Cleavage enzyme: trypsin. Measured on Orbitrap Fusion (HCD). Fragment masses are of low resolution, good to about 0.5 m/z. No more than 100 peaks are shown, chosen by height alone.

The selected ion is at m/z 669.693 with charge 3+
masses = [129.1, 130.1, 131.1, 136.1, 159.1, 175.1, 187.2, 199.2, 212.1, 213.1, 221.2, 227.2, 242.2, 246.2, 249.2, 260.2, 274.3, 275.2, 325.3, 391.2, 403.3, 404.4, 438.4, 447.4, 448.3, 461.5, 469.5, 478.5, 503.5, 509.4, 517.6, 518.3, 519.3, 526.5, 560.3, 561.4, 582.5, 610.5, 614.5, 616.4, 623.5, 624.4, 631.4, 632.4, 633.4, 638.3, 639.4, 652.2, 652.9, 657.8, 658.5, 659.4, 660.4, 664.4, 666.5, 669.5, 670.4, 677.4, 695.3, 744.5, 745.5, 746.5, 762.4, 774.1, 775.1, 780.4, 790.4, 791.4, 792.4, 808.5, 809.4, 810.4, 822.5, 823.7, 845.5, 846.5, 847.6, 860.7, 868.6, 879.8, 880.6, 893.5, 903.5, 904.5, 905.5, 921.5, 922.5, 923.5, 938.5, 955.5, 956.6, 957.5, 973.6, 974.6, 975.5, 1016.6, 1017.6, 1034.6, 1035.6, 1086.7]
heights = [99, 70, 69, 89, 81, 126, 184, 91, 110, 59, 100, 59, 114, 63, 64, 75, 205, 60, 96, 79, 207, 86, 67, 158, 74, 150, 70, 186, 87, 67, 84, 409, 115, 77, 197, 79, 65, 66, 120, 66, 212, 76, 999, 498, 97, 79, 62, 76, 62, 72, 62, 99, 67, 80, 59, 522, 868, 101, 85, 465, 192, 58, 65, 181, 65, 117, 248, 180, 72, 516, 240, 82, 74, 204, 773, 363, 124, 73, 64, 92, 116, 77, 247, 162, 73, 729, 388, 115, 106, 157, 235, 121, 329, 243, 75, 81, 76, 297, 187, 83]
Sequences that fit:
1. EQQHDGLLLQTILDEVR: 90%
Modified residues: none; Elemental formula: C86H143N25O30; Cleavages seen: 12 of 16; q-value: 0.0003; Residues the ladder does not order: E1-D5
Assigned peaks:
175.1: y1 +R
274.3: y2 +V
403.3: y3 +E
518.3: y4 +D
631.4: y5 +L
744.5: y6 +I
845.5: y7 +T
973.6: y8 +Q
1086.7: y9 +L
638.3: b5
695.3: b6 +G
808.5: b7 +L
921.5: b8 +L
461.5: b8^2
1034.6: b9 +L
956.6: y8-NH3
790.4: b7-H2O
903.5: b8-H2O
1016.6: b9-H2O
623.5: b11-H2O^2
780.4: a7
519.3: y4 13C
809.4: b7 13C
846.5: y7 13C
904.5: b8-H2O 13C
922.5: b8 13C
957.5: y8-NH3 13C
974.6: y8 13C
1035.6: b9 13C